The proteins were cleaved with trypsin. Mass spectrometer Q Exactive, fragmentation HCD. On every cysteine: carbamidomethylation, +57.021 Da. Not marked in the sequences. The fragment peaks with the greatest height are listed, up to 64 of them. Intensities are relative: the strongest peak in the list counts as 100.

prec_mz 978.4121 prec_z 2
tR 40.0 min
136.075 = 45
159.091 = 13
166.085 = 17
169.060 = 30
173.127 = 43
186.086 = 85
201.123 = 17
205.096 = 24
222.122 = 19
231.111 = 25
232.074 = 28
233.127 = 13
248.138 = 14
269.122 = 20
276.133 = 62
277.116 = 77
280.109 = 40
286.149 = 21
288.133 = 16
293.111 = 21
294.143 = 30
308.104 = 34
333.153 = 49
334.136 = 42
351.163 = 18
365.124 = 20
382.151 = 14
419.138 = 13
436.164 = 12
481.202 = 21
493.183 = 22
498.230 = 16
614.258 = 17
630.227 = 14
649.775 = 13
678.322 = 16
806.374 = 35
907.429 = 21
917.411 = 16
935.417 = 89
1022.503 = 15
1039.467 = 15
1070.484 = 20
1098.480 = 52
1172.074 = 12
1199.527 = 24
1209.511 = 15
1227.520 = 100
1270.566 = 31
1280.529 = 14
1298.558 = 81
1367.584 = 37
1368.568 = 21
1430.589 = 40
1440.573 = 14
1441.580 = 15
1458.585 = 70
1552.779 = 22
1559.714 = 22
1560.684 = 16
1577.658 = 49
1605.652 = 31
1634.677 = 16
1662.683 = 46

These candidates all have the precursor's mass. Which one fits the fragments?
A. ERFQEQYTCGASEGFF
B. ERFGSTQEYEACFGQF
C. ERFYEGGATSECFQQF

(B)
The b and y ions that match come to 2 for A, 16 for B and 7 for C.

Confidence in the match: almost certain
Fragment matches: y1 166.085, y2 294.143, y3 351.163, y4 498.230, b2 286.149, b6 678.322, b7 806.374, b8 935.417, b9 1098.480, b10 1227.520, b10^2 614.258, b11 1298.558, b11^2 649.775, b12 1458.585, b13 1605.652, b14 1662.683, y2-H2O 276.133, y2-NH3 277.116, y3-H2O 333.153, y3-NH3 334.136, y4-NH3 481.202, b2-NH3 269.122, b8-H2O 917.411, b10-H2O 1209.511, b12-H2O 1440.573, a9 1070.484, a10 1199.527, a11 1270.566, a12 1430.589, a13 1577.658, a14 1634.677, int GQ 186.086, int FG 205.096, int AC 232.074, int CF-CO 280.109, int EY 293.111, int CF 308.104, int CFG 365.124, int ACFG 436.164, int CFGQ 493.183, Y immonium 136.075, b12-H2O isotope 1441.580